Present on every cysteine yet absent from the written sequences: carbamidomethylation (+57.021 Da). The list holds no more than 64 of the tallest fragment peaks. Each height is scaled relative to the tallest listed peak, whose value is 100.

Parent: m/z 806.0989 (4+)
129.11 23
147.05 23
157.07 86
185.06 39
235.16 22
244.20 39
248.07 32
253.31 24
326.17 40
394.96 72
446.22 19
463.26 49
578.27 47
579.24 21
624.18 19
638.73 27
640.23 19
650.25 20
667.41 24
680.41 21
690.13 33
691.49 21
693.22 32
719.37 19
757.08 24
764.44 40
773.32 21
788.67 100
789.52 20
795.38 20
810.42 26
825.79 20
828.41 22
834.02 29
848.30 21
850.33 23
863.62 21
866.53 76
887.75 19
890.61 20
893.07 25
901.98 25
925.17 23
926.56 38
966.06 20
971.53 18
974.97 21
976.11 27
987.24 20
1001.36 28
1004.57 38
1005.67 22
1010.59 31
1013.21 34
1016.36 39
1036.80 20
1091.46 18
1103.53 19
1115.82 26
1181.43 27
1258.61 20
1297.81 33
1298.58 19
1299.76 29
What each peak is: 129.11 y(1)-H2O, 147.05 y(1), 157.07 a(2), 185.06 b(2), 248.07 y(2), 394.96 y(7)^2+, 446.22 y(4)-NH3, 463.26 y(4), 578.27 y(5), 579.24 y(5) M+1, 650.25 y(18)^3+, 667.41 y(13)^2+, 691.49 y(6), 773.32 y(15)^2+, 788.67 y(7), 789.52 y(7) M+1, 887.75 b(15)^2+, 1013.21 y(27)^3+, 1036.80 y(28)^3+, 1258.61 y(23)^2+
Best candidate: LADQT[Phospho]PHDDNSENCPNRSGGSTPLDSQTK
Reliability: uncertain
Also possible: LADQTPHDDNS[Phospho]ENCPNRSGGSTPLDSQTK [outside chance]; LADQTPHDDNSENCPNRSGGST[Phospho]PLDSQTK [outside chance]; LADQTPHDDNSENCPNRS[Phospho]GGSTPLDSQTK [outside chance]
Protein match: Bud neck protein 5 (BNI5, P53890)
Location: 253-281
Precursor neutral mass: 3220.366 Da

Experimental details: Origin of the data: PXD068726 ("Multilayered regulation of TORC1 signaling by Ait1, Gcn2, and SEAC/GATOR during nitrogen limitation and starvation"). Derived from Saccharomyces cerevisiae. Proteolysis was carried out with trypsin. Instrument: Orbitrap Fusion Lumos. MS2 resolution: low (0.5 m/z tolerance).